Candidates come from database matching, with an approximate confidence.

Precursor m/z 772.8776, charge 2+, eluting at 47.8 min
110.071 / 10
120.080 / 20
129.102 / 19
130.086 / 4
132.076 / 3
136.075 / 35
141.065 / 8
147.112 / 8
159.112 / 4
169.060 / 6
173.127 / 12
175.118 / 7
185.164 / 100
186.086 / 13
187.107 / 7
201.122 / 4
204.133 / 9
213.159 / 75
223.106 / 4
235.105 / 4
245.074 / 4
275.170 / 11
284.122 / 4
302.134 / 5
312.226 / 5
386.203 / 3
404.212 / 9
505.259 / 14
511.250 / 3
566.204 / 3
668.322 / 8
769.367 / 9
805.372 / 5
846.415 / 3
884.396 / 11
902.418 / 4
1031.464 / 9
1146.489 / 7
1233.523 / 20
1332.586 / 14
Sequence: VIVSDFDTYTEAGK
Probability correct: 0.99
Modifications: none | Elemental formula: C69H105N15O25 | Calculated mass: 1543.7406 Da | Bond coverage: 12 of 13 | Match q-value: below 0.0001 | Organism: Phaeodactylum tricornutum | Precursor neutral mass: 1543.741 Da | Order not fixed by the main ion series: V1-I2
Fragment assignments:
110.071 / 10 = none
120.080 / 20 = F immonium
129.102 / 19 = y1-H2O
130.086 / 4 = y1-NH3
132.076 / 3 = none
136.075 / 35 = Y immonium
141.065 / 8 = none
147.112 / 8 = y1
159.112 / 4 = none
169.060 / 6 = none
173.127 / 12 = none
175.118 / 7 = none
185.164 / 100 = a2
186.086 / 13 = none
187.107 / 7 = y2-NH3
201.122 / 4 = none
204.133 / 9 = y2
213.159 / 75 = b2
223.106 / 4 = none
235.105 / 4 = none
245.074 / 4 = none
275.170 / 11 = y3
284.122 / 4 = internal VSD-H2O
302.134 / 5 = internal VSD
312.226 / 5 = b3
386.203 / 3 = y4-H2O
404.212 / 9 = y4
505.259 / 14 = y5
511.250 / 3 = none
566.204 / 3 = none
668.322 / 8 = y6
769.367 / 9 = y7
805.372 / 5 = none
846.415 / 3 = none
884.396 / 11 = y8
902.418 / 4 = none
1031.464 / 9 = y9
1146.489 / 7 = y10
1233.523 / 20 = y11
1332.586 / 14 = y12

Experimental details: The material is from Phaeodactylum tricornutum. Sample conditions: material: cells. Digestion of the proteins employed trypsin. Spectrometer: Q Exactive Plus.